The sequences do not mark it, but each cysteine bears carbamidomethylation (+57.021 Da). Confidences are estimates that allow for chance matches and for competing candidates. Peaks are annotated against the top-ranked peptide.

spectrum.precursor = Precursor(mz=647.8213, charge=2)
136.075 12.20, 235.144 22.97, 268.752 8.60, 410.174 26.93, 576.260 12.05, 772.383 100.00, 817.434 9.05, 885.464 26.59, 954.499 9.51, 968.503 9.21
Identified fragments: 410.17 b4 | 772.38 y7 | 885.46 y8
Match: QHSGIGHAM[+15.9949]VNK, 60%
Observed mass: 1293.628 Da

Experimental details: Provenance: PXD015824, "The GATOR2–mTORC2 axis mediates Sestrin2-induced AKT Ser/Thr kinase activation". In terms of species, the sample is from Homo sapiens. Conditions of this sample: strain: HepG2; material: cell lysate; extract: anti-Flag pull-down; time: 24 h after adenovirus. Proteins were proteolysed with trypsin. Recorded with HCD fragmentation (instrument: Orbitrap Fusion).